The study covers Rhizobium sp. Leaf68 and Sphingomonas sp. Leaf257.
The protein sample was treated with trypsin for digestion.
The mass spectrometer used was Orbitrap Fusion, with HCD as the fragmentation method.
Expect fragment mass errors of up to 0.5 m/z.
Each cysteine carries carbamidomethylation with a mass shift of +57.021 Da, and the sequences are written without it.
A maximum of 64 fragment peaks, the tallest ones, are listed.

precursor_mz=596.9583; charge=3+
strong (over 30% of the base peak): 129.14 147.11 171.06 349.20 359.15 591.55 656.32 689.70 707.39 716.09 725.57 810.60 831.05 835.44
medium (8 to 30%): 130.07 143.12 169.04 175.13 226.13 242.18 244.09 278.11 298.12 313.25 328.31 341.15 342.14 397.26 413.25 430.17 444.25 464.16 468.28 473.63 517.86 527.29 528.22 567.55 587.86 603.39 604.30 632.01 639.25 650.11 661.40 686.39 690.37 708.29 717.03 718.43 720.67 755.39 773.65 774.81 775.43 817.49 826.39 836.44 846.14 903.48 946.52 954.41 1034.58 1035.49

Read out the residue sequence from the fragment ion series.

Converting the precursor at m/z 596.9583 (3+) to neutral mass gives 1787.853 Da.

From the C-terminus, the y series, with water plus one proton (19.018) as its origin:
y1 147.11: +128.09 = K/Q
y2 278.11: +131.00 = M
y3 349.20: +71.09 = A
y4 464.16: +114.96 = D
y6 707.39: +243.23 = possibly D + K/Q, or E + N, or G + W, or R + S
y7 835.44: +128.05 = K/Q
y9 1034.58: +199.14 = possibly A + K/Q
Final y -> MH+: 754.28 = unidentified residues

Start at 1.007 (a proton) and follow the b series from the N-terminus:
b2 244.09: +243.08 = possibly D + K/Q, or E + N, or G + W, or R + S
b3 359.15: +115.06 = D
b5 527.29: +168.14 = possibly A + P
b6 656.32: +129.03 = E
b7 755.39: +99.07 = V
b8 826.39: +71.00 = A
b9 954.41: +128.02 = K/Q

Partial sequence: <gap 243.08>D<gap 168.14>EVA(K/Q)(K/Q)<gap 243.23>DAM(K/Q).

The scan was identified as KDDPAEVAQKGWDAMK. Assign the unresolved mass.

243.08 Da is KD, whose residues add up to 243.122.
168.14 Da is PA, whose residues add up to 168.090.
243.23 Da is GW, whose residues add up to 243.101.
The whole peptide comes to 1787.851 Da, against 1787.853 measured.

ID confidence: secure
Fragment ions: y1 at 147.11; y2 at 278.11; y3 at 349.20; y3^2 at 175.13; y4 at 464.16; y6 at 707.39; y7 at 835.44; y9 at 1034.58; y9^2 at 517.86; y10^2 at 567.55; y11^2 at 632.01; y13^2 at 716.09; y14^2 at 773.65; y15^2 at 831.05; b2 at 244.09; b3 at 359.15; b5 at 527.29; b6 at 656.32; b7 at 755.39; b8 at 826.39; b9 at 954.41; y1-H2O at 129.14; b2-H2O at 226.13; b3-H2O at 341.15; b3-NH3 at 342.14; b6-NH3 at 639.25; y6+i at 708.29; y7+i at 836.44; y9+i at 1035.49